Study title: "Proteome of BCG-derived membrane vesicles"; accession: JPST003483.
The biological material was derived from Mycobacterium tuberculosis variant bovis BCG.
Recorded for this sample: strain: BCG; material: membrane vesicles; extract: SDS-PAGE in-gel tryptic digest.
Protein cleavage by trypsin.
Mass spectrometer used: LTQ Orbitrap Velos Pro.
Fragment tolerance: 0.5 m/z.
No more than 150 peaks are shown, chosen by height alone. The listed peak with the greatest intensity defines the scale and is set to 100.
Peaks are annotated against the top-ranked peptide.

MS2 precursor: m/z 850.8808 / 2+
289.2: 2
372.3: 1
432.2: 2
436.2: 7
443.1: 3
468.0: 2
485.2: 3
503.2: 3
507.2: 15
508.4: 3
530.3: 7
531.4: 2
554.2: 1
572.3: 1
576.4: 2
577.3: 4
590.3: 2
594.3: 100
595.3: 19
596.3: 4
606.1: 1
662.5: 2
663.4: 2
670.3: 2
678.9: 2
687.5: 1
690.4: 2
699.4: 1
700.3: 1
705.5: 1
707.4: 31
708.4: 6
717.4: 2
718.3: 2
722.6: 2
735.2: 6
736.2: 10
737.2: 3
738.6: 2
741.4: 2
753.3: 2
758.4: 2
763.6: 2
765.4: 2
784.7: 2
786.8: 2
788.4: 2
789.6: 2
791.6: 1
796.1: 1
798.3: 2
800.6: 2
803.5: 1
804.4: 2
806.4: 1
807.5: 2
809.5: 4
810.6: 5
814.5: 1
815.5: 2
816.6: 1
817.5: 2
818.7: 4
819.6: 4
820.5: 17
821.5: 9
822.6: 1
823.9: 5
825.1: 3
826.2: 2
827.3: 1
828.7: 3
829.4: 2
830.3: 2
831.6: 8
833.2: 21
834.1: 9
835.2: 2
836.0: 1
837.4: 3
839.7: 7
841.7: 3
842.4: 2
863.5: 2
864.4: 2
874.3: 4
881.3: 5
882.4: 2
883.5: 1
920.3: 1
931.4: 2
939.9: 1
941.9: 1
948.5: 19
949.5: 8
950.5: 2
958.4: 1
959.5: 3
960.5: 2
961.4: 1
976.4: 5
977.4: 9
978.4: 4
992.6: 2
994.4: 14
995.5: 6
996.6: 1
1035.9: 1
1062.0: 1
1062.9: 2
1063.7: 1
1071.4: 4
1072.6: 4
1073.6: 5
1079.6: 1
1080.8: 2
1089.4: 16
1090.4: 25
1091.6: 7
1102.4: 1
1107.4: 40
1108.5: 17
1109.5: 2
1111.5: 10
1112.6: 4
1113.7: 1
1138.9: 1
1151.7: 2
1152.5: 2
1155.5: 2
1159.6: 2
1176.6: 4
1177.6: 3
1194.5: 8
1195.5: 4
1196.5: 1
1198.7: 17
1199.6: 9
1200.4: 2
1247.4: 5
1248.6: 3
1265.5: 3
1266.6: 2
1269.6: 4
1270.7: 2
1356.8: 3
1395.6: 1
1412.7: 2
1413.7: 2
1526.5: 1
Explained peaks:
mz,ion
436.2,y3 +M[Oxidation]NR
507.2,y4 +A
594.3,y5 +S
707.4,y6 +I
820.5,y7 +L
948.5,y8 +Q
1111.5,y9 +Y
1198.7,y10 +S
1269.6,y11 +A
1356.8,y12 +S
678.9,y12^2
503.2,b5
753.3,b7 +SY
881.3,b8 +Q
994.4,b9 +L
1107.4,b10 +I
1194.5,b11 +S
1265.5,b12 +A
577.3,y5-17
931.4,y8-17
485.2,b5-18
735.2,b7-18
864.4,b8-17
976.4,b9-18
977.4,b9-17
1089.4,b10-18
1090.4,b10-17
1176.6,b11-18
736.2,b7-17 or y13^2
508.4,y4+i
595.3,y5+i
708.4,y6+i
821.5,y7+i
882.4,b8+i
949.5,y8+i
978.4,b9-17+i
995.5,b9+i
1091.6,b10-17+i
1108.5,b10+i
1112.6,y9+i
1195.5,b11+i
1199.6,y10+i
1266.6,b12+i
1270.7,y11+i
ID: DDNSASYQLISAM[Oxidation]NR
Probability correct: 99%
Close rivals: none close
Molecular formula: C68H109N21O28S; Theoretical neutral mass: 1699.7472 Da; Protein match: UPF0182 protein Rv3193c (Rv3193c, P9WFL3); Position in protein: 755-769; Observed mass: 1699.747 Da